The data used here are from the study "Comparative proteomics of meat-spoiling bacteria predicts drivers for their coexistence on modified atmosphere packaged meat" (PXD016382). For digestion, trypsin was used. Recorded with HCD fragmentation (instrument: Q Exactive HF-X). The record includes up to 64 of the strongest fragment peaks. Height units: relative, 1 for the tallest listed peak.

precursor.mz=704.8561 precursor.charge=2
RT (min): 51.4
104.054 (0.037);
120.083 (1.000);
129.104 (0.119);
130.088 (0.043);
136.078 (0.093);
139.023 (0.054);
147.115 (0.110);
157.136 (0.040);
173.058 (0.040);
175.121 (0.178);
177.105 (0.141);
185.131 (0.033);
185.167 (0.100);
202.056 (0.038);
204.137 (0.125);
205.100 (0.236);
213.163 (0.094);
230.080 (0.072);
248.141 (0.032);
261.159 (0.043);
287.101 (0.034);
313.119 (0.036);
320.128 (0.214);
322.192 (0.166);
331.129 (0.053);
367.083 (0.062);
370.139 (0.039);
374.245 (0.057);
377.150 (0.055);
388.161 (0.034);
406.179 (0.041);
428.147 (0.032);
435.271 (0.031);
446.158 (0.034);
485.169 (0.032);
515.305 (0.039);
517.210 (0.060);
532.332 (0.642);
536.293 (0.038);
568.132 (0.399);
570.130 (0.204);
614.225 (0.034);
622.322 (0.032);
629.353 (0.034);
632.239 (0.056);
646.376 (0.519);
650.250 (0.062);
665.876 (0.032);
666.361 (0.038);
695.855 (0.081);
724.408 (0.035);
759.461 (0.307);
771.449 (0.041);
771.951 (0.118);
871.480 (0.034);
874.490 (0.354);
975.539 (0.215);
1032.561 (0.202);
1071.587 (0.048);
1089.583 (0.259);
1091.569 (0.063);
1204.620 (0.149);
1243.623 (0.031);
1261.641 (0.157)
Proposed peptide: FGDGGTDINPIFR [99%]
Modified residues: none
Precursor error: +13.7 ppm
Share of listed intensity explained: 69%
Species: Carnobacterium divergens
Residues whose order the peaks leave open: P10-I11
Ions assigned:
ion	m/z
F immonium	120.083
internal GD	173.058
y1	175.121
a2	177.105
b2	205.100
internal GDG	230.080
internal GDGG	287.101
b3	320.128
y2	322.192
internal DGGT	331.129
b4	377.150
y4-NH3	515.305
b6-H2O	517.210
y4	532.332
y10-H2O++	536.293
y5-NH3	629.353
b7-H2O	632.239
y5	646.376
b7	650.250
p-H2O++	695.855
y6	759.461
y7	874.490
y8	975.539
y9	1032.561
y10	1089.583
y11	1204.620
y12-H2O	1243.623
y12	1261.641